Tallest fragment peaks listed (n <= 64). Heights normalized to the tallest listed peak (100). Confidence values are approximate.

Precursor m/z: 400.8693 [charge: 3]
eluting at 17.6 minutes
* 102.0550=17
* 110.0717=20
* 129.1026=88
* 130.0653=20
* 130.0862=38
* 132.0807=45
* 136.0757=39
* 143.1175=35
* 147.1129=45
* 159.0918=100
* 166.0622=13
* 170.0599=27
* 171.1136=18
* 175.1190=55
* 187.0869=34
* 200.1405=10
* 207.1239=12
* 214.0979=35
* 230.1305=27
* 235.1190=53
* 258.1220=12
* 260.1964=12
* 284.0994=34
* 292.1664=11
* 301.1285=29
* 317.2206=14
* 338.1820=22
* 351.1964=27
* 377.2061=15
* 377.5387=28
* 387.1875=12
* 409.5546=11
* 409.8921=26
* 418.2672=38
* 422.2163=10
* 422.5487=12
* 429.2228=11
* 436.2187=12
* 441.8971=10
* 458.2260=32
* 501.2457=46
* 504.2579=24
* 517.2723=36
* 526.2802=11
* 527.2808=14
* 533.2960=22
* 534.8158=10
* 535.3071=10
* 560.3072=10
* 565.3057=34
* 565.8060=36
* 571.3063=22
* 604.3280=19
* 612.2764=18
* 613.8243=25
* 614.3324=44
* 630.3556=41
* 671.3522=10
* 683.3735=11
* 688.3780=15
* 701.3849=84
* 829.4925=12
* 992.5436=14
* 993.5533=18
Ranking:
1. KEEALEYYR: 90%
PTMs: none | Precursor mass error: +3.2 ppm | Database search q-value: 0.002 | From protein: FAD-dependent pyridine nucleotide-disulfide oxidoreductase (Celly_2031, F0RDU2) | Residues: 73-81 | Stretches of unproven order: K1-E3
Assigned peaks:
175.12 → y1
501.25 → y3
136.08 → immonium Y
458.23 → b4
338.18 → y2
571.31 → b5
612.28 → y4-H2O
102.06 → immonium E
387.19 → b3
Probably mixed in: AWNPHYKPADTGLK [z=4] - y1 147.11, b2 258.12, y2 260.20, y3 317.22, y4 418.27, y5 533.30, y6 604.33, y7 701.38, y9 992.54

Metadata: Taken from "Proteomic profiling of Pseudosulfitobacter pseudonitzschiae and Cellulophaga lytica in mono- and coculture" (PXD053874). Organisms in this study: Cellulophaga lytica and Pseudosulfitobacter pseudonitzschiae. Conditions of this sample: material: cells from agar colonies; medium: RMAR agar (1.2% agar). Proteolytic enzyme: trypsin. Mass spectrometer Orbitrap Exploris 480, fragmentation HCD.